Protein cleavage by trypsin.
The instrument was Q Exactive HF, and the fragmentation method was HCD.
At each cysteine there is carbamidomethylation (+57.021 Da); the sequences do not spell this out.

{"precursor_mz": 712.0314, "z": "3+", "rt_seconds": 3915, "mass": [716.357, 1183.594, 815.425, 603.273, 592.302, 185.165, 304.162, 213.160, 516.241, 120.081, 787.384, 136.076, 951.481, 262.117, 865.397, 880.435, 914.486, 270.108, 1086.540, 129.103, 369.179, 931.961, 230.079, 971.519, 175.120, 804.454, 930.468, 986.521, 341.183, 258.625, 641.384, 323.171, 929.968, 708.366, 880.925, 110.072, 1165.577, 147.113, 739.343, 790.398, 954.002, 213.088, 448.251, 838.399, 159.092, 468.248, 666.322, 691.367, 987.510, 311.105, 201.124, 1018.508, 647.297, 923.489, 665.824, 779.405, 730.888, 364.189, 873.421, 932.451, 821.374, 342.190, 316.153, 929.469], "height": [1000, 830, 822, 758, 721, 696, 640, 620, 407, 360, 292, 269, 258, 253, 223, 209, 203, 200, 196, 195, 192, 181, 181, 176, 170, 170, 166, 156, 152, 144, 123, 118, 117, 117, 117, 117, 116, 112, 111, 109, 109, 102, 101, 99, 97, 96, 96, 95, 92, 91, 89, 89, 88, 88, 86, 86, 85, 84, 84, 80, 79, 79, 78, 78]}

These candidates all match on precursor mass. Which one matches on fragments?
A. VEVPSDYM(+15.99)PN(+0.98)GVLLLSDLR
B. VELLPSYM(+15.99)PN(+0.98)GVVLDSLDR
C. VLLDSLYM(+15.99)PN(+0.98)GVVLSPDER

C; VLLDSLYM(+15.99)PN(+0.98)GVVLSPDER. The b and y ions that match come to 1 for A, 1 for B and 17 for C.

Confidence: almost certain, 99%
Fragment matches: 175.120: y1, 304.162: y2, 516.241: y4, 258.625: y4++, 603.273: y5, 716.357: y6, 815.425: y7, 914.486: y8, 971.519: y9, 1086.540: y10, 1183.594: y11, 592.302: y11++, 665.824: y12++, 213.160: b2, 641.384: b6, 804.454: b7, 951.481: b8, 1165.577: y11-H2O, 838.399: y15-H2O++, 185.165: a2, 923.489: a8, 201.124: internal SL, 213.088: internal PN(+0.98), 270.108: internal PN(+0.98)G, 311.105: internal YM(+15.99), 316.153: internal LDS, 364.189: internal SLY, 369.179: internal PN(+0.98)GV, 468.248: internal PN(+0.98)GVV, 136.076: Imm-Y, 666.322: y12++ iso1